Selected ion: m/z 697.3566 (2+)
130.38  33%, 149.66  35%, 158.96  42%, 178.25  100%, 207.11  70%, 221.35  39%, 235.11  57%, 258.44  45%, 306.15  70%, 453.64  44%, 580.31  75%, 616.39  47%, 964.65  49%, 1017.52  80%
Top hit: AYAAAVDRDVTNK
Conf.: good
Alternative assignments: none in contention
PTMs: none
Formula: C59H96N18O21
Theoretical neutral mass: 1392.6997 Da
Mass error: -0.8 ppm
Bond coverage: 3 of 12
From protein: Fungal lipase-type domain-containing protein (CELE_T21H3.1, H2KZV5)
Observed mass: 1392.699 Da
Fragment matches: 207.11 (a2), 235.11 (b2), 306.15 (b3), 580.31 (y11^2), 1017.52 (y9)

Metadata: The sample was prepared from Caenorhabditis elegans. Conditions of this sample: material: whole body; genotype: wild type; treatment: Escherichia coli OP50 (control); time: 12 h post L4 (young adult); medium: peptone-free medium plates. Digestion of the proteins employed trypsin. Spectra from Orbitrap Fusion Lumos, fragmentation method HCD.